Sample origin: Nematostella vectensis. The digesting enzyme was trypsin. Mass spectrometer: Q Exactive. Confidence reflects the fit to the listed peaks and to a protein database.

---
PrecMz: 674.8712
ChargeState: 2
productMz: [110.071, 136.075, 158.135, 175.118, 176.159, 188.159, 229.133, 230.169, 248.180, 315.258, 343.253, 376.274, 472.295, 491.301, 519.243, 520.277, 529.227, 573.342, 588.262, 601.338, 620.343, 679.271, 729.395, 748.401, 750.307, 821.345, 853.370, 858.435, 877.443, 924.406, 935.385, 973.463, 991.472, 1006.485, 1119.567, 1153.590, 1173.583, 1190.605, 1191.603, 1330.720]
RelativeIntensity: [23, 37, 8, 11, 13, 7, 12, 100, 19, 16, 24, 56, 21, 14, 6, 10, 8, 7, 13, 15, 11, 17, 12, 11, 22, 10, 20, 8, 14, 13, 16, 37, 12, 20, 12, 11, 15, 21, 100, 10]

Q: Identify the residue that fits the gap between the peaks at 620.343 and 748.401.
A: The distance between the peaks is 128.058, which fits the residue mass of glutamine (Q), 128.059.

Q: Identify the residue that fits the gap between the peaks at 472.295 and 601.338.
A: The residue matching the gap of 129.043 is glutamate (E), residue mass 129.043.

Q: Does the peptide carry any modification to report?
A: Yes. Modification list: a TMT 6/10/11-plex tag on the N-terminus and a TMT 6/10/11-plex tag on K7.

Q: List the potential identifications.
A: (tmt)-LEEQEDK(tmt)
Match confidence: secure
Could also be: none found

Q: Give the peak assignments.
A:
tag ion: 230.169
a1+: 315.258
b1+: 343.253
y1+: 376.274
b2+: 472.295
y2+: 491.301
a3+: 573.342
b3+: 601.338
y3+: 620.343
b4+: 729.395
y4+: 748.401
b5+: 858.435
y5+: 877.443
b6+: 973.463
y6+: 1006.485

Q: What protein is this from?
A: Tropomyosin (NEMVEDRAFT_v1g184098, A7S0C0), residues 66 to 72.

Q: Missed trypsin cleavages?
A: No missed sites.

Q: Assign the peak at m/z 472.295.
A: The peak at m/z 472.295 belongs to b2+, i.e. the first 2 residues (LE), charge 1+.

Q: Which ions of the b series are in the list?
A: b1, b2, b3, b4, b5 and b6.